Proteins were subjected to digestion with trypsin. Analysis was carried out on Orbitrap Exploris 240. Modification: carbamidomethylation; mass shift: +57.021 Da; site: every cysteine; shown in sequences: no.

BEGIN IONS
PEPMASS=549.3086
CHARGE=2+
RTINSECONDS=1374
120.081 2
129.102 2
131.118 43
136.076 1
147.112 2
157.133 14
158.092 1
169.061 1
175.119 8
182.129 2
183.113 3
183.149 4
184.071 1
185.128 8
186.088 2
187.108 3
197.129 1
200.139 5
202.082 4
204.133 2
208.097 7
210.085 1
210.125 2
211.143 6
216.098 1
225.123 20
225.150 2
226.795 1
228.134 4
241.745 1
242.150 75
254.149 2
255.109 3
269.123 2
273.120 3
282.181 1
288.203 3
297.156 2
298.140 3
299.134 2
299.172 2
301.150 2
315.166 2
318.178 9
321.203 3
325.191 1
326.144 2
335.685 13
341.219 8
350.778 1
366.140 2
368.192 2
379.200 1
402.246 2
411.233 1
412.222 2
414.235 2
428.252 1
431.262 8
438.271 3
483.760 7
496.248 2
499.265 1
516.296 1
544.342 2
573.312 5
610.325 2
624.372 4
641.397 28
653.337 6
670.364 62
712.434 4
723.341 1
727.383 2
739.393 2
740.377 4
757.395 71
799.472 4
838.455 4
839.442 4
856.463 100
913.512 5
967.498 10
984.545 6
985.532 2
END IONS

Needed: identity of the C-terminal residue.
R = arginine.

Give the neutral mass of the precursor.
1096.603 Da; that is (m/z − 1.00728) times 2.

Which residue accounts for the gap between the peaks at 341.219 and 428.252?
The residue mass of serine (S) is 87.032, which matches the gap of 87.033.

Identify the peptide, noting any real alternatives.
LQVSPGNNLR (99%)

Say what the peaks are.
158.09 (y1-NH3), 175.12 (y1), 187.11 (int VS), 200.14 (int QV-CO), 225.12 (b2-NH3), 228.13 (int QV), 242.15 (b2), 269.12 (int PGN), 288.20 (y2), 297.16 (int QVS-H2O), 315.17 (int QVS), 335.69 (y6^2), 341.22 (b3), 379.20 (y7^2), 402.25 (y3), 412.22 (int QVSP), 428.25 (b4), 483.76 (y9-H2O^2), 496.25 (int PGNNL), 499.27 (y4-NH3), 573.31 (y5), 653.34 (y6-NH3), 670.36 (y6), 757.40 (y7), 838.46 (y8-H2O), 839.44 (y8-NH3), 856.46 (y8), 967.50 (y9-NH3)
Apparently also in the isolation window: LANSAPIINGK [z=2] - 147.11 (y1), 185.13 (b2), 204.13 (y2), 299.17 (b3), 318.18 (y3), 431.26 (y4), 544.34 (y5), 641.40 (y6), 712.43 (y7), 799.47 (y8), 913.51 (y9), 984.55 (y10)